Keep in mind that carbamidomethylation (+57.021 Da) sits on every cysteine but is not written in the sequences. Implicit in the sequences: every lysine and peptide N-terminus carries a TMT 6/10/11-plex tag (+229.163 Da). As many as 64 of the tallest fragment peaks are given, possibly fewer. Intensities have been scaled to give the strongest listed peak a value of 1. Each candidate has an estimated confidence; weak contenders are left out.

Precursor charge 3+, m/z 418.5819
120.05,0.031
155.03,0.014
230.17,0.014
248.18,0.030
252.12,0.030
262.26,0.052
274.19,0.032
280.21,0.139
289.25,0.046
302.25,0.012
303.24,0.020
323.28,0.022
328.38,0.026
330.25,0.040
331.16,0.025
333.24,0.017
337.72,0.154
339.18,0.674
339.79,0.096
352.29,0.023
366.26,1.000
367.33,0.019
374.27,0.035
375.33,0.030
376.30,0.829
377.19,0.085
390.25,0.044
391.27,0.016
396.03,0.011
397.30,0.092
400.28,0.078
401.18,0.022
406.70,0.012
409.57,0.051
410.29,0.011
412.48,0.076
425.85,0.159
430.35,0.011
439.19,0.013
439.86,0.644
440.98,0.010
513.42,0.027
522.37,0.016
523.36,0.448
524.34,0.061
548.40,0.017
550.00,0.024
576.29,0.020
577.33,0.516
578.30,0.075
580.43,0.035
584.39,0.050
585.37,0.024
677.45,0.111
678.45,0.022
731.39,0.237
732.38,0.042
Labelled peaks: 120.05 -> imm. F, 262.26 -> y2++, 337.72 -> b4++, 339.18 -> y4++, 366.26 -> b5++, 376.30 -> y1+, 377.19 -> y1+ isotope, 439.86 -> b6++, 523.36 -> y2+, 524.34 -> y2+ isotope, 577.33 -> b3+, 578.30 -> b3+ isotope, 580.43 -> y3+, 677.45 -> y4+, 678.45 -> y4+ isotope, 731.39 -> b5+, 732.38 -> b5+ isotope
Possible identities:
1. ISM(+15.99)PGFK | 99%
Elemental formula: C52[13C]8H98N10[15N]2O14S | Calculated mass: 1252.7255 Da | Mass error: -1.3 ppm | Matched intensity: 78% | Bonds covered: 4 of 6 | Source protein: Neuroblast differentiation-associated protein AHNAK (AHNAK, Q09666) | Species: Homo sapiens | Order not shown by the fragments: I1-M3

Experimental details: Taxon: Homo sapiens. The peptides come from proteins digested with trypsin. The instrument was Orbitrap Fusion Lumos, and the fragmentation method was CID. The fragment scans are low resolution (about ±0.5 m/z).